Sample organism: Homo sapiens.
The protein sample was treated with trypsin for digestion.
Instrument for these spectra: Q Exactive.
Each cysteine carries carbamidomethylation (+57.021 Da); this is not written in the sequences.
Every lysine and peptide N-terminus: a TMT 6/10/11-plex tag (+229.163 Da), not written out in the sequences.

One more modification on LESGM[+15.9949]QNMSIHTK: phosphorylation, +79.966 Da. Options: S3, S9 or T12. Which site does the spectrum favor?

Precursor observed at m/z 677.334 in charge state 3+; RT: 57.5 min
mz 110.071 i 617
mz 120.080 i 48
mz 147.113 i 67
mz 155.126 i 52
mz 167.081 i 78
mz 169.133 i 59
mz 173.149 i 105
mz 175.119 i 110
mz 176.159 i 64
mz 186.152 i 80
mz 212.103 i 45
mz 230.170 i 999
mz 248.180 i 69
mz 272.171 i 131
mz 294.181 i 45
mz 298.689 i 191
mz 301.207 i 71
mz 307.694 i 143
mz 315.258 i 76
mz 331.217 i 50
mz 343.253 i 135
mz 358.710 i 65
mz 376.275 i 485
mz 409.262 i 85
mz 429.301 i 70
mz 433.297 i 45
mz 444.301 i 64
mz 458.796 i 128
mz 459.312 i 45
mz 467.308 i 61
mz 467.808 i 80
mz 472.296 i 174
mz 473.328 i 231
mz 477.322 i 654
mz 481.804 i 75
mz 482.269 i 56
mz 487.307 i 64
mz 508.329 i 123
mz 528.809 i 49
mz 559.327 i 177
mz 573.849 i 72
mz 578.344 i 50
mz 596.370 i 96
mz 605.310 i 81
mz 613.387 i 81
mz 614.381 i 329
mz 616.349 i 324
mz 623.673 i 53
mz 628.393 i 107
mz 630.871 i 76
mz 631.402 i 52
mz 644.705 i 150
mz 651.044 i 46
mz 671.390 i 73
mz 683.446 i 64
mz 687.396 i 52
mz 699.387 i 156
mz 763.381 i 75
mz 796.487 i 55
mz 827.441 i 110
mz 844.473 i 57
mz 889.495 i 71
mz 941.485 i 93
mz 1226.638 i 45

Take y_3++ at 307.694, y_2 at 477.322 and y_3 at 614.381: this evidence fits S9 and not T12. Checked against b_3 at 559.327, b_4 at 616.349 and b_5 at 763.381: S9 fits, no fit for S3. Modified at S9: LESGM[+15.9949]QNMS[+79.9663]IHTK.

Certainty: strong
Alternatives: LESGMQNM[+15.9949]S[+79.9663]IHTK (very weak)
Peak identities (top candidate):
m/z 376.275: y_1 +K
m/z 477.322: y_2 +T
m/z 614.381: y_3 +H
m/z 307.694: y_3++
m/z 343.253: b_1 +L
m/z 472.296: b_2 +E
m/z 559.327: b_3 +S
m/z 616.349: b_4 +G
m/z 763.381: b_5 +M[+15.9949]
m/z 459.312: y_2-H2O
m/z 596.370: y_3-H2O
m/z 298.689: y_3-H2O++
m/z 796.487: y_5-H3PO4
m/z 699.387: b_5-CH4SO
m/z 827.441: b_6-CH4SO
m/z 941.485: b_7-CH4SO
m/z 315.258: a_1
m/z 444.301: a_2
m/z 110.071: immonium H
m/z 230.170: tag ion